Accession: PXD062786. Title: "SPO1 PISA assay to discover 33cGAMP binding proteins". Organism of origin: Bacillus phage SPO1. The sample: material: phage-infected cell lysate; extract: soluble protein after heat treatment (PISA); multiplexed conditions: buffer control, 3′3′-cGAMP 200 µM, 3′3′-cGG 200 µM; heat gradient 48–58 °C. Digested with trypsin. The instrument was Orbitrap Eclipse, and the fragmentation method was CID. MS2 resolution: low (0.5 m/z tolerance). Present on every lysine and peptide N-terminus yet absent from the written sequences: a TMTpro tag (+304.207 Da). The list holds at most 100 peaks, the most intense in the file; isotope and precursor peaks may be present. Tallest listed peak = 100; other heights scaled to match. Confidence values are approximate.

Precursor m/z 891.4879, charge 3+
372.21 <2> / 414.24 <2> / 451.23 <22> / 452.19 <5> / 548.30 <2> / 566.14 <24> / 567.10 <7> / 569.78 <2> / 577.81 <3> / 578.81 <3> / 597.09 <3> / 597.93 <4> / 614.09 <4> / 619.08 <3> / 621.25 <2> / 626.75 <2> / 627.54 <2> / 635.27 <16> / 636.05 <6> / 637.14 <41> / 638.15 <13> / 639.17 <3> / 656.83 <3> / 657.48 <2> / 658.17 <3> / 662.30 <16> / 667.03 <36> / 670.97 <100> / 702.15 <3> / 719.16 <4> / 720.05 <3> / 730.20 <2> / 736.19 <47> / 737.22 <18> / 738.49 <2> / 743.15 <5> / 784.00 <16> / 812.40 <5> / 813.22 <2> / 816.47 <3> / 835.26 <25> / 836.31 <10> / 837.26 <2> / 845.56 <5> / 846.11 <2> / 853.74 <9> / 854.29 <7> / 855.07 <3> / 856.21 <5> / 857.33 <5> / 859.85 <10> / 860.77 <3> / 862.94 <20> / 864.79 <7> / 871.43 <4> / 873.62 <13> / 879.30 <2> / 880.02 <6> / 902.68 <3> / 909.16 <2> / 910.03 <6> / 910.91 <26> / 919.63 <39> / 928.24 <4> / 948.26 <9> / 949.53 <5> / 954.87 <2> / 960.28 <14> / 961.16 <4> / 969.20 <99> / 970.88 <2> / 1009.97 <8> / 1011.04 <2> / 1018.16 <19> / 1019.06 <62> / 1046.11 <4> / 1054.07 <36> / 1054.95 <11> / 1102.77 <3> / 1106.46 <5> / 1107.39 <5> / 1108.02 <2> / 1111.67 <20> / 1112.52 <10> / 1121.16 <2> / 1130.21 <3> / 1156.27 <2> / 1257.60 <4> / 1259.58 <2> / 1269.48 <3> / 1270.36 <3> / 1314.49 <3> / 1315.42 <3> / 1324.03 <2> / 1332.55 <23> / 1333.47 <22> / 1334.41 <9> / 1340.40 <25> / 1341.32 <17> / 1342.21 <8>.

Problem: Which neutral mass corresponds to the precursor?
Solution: 2671.442 Da = 3 × (m/z − 1.00728).

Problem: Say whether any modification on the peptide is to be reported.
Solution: Negative.

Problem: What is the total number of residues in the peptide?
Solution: Residues: 20.

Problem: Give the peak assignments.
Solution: 451.23: y1, 452.19: y1 isotope, 566.14: y2, 567.10: y2 isotope, 614.09: b3, 635.27: b9++, 637.14: y3, 638.15: y3 isotope, 662.30: b10-NH3++ or b10-H2O++, 667.03: y10++, 670.97: b10++, 736.19: y4, 737.22: y4 isotope, 743.15: b4, 784.00: b12++, 835.26: y5, 836.31: y5 isotope, 853.74: b14-H2O++, 856.21: b5, 862.94: b14++, 873.62: y14++, 910.91: b15-NH3++ or b15-H2O++, 919.63: b15++, 948.26: y6, 960.28: b16-NH3++ or b16-H2O++, 969.20: b16++, 1009.97: b17-NH3++ or b17-H2O++, 1018.16: b17++, 1054.07: b18++, 1106.46: y8, 1111.67: b19++, 1269.48: b9, 1332.55: y10, 1333.47: y10 isotope, 1340.40: b10, 1341.32: b10 isotope

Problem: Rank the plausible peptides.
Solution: TAHELANNNAPEGTLVVADK
ID confidence: confident

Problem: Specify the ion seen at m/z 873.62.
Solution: m/z 873.62 is assigned as y14++, that is, the last 14 residues (NNNAPEGTLVVADK), charge 2+.

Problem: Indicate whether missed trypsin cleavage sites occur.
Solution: No missed sites.